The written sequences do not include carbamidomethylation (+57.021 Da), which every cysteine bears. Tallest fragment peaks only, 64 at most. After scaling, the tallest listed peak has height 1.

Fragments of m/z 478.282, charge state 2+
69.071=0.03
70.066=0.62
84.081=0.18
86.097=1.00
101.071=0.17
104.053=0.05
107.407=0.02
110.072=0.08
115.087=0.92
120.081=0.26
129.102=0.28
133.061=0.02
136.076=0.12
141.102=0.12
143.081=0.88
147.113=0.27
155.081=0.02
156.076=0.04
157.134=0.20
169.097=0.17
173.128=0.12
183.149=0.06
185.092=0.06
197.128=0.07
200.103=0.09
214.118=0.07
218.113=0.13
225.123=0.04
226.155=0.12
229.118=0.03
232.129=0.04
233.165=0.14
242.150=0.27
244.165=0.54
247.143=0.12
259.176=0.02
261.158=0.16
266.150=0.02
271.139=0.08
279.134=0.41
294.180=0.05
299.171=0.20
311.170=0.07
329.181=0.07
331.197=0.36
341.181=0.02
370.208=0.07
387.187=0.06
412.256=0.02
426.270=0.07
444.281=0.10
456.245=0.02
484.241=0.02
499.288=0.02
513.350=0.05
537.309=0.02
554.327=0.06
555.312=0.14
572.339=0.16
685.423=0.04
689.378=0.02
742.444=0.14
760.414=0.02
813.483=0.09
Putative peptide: AAAGIQLSPK
Reliability: confident
Modified residues: none
Explained intensity: 72%
Taxon: Saccharomyces cerevisiae
Measured neutral mass: 954.549 Da
Order taken from the database: none
Peak labels: immonium P 70.07, immonium K-17 84.08, immonium L/I 86.10, immonium Q 101.07, a2 115.09, y1-18 129.10, b2 143.08, y1 147.11, internal SP 185.09, internal AAG 200.10, b3 214.12, y2-18 226.16, internal IQ 242.15, y2 244.17, b4 271.14, internal GIQ 299.17, internal QLS-18 311.17, internal QLS 329.18, y3 331.20, internal AGIQ 370.21, internal GIQL 412.26, y4-18 426.27, y4 444.28, y5-18 554.33, y5-17 555.31, y5 572.34, y6 685.42, y7 742.44, y8 813.48

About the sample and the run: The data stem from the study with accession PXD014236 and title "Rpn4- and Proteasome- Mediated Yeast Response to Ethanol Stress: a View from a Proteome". The origin of the sample is Saccharomyces cerevisiae. Cells lysed by sonication in ProteaseMAX, reduced, alkylated, trypsin digested, desalted on Oasis HLB. Nano LC C18 (120 min gradient) on Q Exactive HF, DDA top 15. Conditions of this sample: medium: YPD. Proteins were cut into peptides with trypsin. For these measurements the instrument was Q Exactive HF.